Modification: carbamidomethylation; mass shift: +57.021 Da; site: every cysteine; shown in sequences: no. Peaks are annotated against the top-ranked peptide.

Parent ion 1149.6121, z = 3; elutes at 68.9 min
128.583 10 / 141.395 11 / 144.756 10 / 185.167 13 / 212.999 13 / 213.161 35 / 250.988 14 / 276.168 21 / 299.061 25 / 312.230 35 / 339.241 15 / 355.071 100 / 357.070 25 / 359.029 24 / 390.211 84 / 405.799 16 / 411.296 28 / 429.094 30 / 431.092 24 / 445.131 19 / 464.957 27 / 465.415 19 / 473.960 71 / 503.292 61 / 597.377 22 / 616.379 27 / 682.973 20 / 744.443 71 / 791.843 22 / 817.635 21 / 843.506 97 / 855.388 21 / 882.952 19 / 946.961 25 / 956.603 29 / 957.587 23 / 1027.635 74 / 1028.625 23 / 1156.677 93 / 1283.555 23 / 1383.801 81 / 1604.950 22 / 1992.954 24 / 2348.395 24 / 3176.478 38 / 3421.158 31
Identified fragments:
- 276.17: y2
- 390.21: y3
- 503.29: y4
- 616.38: y5
- 744.44: y6
- 843.51: y7
- 956.60: y8
- 1027.64: y9
- 1156.68: y10
- 1383.80: y13
- 213.16: b2
- 312.23: b3
- 411.30: b4
- 597.38: b5
- 946.96: b17^2+
- 185.17: a2
Best match: VIVVWVGTNNHENTAEEVAGGIEAIVQLINTR picked at isotope +1
P(correct): 0.90
Other candidates: none
Modified residues: none | Matched intensity: 51% | Source protein: Platelet-activating factor acetylhydrolase IB subunit alpha2 (PAFAH1B2, P68402) | Location: 97-128 | Observed mass: 3445.814 Da (M+1 peak) | Order not fixed by the main ion series: V1-I2, V6-E17, V18-A19, G20-I22, T31-R32

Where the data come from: The specimen is from Homo sapiens. Protein cleavage by trypsin. The technique used to fragment the peptides was HCD.